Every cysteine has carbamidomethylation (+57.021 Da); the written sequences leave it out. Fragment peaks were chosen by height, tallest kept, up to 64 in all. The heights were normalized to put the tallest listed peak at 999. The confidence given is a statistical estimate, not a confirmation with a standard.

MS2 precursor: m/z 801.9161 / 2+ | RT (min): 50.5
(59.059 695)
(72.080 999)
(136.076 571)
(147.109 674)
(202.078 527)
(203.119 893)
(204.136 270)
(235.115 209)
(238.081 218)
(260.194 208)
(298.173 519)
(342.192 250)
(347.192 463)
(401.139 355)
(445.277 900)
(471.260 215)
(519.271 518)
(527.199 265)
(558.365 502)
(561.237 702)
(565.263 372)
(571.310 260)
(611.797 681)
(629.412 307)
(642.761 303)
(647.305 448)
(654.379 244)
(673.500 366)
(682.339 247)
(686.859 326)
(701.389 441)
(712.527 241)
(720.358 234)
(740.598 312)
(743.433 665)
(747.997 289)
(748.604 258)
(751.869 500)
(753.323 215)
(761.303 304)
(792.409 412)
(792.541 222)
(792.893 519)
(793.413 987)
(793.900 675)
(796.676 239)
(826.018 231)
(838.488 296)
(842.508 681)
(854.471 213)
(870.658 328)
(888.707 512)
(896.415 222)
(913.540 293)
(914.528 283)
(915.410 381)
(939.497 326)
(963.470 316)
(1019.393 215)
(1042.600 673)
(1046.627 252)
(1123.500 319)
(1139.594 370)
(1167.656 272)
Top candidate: VMSNEEAVNAIGQIK - 99%
Modified residues: none | Mass error: +5.8 ppm | Share of listed intensity explained: 33% | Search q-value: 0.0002
Fragment annotation: imm V 72.080; a2 203.119; y2 260.194; y4 445.277; y5 558.365; b5 561.237; y13^2 686.859; y7 743.433; b7 761.303; precursor-H2O^2 792.893; precursor-NH3^2 793.413; y8 842.508; y9 913.540; y10 1042.600

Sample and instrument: organism=Morus alba. Digestion was done with trypsin. Tandem mass spectra were obtained on 6550 iFunnel Q-TOF LC/MS by means of CID fragmentation.